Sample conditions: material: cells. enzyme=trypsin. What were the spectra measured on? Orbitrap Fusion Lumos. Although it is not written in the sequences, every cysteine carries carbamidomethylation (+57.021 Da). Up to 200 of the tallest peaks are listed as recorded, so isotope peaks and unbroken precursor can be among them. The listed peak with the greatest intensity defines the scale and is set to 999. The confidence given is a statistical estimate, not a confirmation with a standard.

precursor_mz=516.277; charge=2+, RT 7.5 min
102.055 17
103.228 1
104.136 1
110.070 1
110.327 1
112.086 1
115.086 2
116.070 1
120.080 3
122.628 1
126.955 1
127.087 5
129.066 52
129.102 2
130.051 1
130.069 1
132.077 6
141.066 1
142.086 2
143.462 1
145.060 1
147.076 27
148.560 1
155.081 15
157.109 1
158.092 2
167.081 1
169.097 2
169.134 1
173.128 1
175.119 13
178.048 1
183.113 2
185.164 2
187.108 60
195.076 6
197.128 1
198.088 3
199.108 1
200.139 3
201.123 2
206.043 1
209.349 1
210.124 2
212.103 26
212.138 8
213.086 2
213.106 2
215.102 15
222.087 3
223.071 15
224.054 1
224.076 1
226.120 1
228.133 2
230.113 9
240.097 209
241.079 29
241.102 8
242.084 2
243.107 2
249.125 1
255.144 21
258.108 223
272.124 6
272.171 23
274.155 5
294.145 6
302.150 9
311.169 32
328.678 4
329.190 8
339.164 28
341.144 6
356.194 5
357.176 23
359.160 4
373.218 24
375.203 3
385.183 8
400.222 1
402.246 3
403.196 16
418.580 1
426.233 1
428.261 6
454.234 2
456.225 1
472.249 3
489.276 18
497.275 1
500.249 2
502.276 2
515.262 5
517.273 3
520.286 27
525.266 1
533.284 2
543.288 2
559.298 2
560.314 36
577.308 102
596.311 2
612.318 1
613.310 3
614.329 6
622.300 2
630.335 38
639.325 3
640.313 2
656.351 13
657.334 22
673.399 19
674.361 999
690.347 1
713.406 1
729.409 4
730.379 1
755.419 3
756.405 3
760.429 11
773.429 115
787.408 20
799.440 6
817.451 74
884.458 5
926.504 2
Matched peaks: 112.086 immonium R-NH3, 157.109 y1-H2O, 158.092 y1-NH3, 175.119 y1, 187.108 a2, 215.102 b2, 272.124 b3, 341.144 b4-H2O, 400.222 y8-H2O++, 402.246 y3, 472.249 y4-NH3, 489.276 y4, 525.266 b6-H2O, 543.288 y5-NH3, 560.314 y5, 673.399 y6, 760.429 y7, 799.440 y8-H2O, 817.451 y8
Assignment: DVGSLASVQR
Confidence: good
Mods: none
Chemical formula: C42H74N14O16
Precursor neutral mass: 1030.539 Da